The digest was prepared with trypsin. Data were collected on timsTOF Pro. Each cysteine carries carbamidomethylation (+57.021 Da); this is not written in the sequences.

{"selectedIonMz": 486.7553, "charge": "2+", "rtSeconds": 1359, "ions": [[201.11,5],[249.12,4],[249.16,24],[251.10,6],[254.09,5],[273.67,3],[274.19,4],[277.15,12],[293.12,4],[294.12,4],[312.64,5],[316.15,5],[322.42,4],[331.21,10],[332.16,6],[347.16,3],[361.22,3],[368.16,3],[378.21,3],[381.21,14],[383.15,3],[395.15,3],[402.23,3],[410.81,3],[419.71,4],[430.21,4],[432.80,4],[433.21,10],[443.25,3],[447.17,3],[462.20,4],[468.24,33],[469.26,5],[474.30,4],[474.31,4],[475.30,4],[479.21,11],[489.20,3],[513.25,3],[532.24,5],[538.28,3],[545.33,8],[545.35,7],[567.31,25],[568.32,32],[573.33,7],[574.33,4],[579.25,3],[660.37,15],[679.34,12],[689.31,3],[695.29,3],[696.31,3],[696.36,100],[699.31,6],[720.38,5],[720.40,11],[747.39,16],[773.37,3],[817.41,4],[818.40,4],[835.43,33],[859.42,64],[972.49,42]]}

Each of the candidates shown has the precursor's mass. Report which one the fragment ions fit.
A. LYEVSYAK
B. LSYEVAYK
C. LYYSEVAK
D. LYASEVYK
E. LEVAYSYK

A; LYEVSYAK.

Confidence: 99%
Peak labels: 249.16 a2; 277.15 b2; 316.15 internal EVS; 378.21 a3; 381.21 y3; 430.21 y7^2; 468.24 y4; 479.21 internal YEVS; 567.31 y5; 696.36 y6; 859.42 y7